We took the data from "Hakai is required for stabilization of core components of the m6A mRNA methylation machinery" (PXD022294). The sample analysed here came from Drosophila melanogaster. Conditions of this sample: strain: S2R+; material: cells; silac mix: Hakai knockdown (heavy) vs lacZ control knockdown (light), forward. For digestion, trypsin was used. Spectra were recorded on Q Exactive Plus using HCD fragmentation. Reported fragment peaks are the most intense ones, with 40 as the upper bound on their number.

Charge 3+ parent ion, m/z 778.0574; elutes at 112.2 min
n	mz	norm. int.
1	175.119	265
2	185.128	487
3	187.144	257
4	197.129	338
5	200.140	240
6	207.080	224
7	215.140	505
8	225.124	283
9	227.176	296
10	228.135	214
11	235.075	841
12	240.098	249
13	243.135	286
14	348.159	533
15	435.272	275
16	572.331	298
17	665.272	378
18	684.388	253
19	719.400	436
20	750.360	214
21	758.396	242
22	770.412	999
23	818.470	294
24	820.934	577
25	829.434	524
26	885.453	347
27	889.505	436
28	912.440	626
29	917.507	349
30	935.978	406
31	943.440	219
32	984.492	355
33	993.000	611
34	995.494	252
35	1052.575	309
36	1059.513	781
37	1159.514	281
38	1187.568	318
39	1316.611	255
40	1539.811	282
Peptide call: M(+15.99)SLNTETPLNYYAVFHHLR(+10.01)
Match confidence: 99%
Runners-up: none found
Mods: oxidation on M1 and a heavy SILAC label on R19
Elemental formula: C99[13C]6H156N24[15N]4O30S
Calculated monoisotopic mass: 2331.1346 Da
Error: +6.8 ppm
Share of listed intensity explained: 53%
Bonds covered: 13 of 18
Protein: 2-hydroxyacyl-CoA lyase (Hacl, Q7K3B7)
Position in protein: 357-375
Neutral mass: 2331.150 Da
Order not shown by the fragments: M1-S2, P8-Y11, H17-L18
Fragment matches:
- 185.13: y1
- 435.27: y3
- 572.33: y4
- 719.40: y5
- 818.47: y6
- 889.51: y7
- 1052.58: y8
- 1539.81: y12
- 770.41: y12++
- 820.93: y13++
- 885.45: y14++
- 935.98: y15++
- 993.00: y16++
- 235.08: b2
- 348.16: b3
- 984.49: y16-NH3++
- 207.08: a2
- 200.14: LN-CO internal
- 228.14: LN internal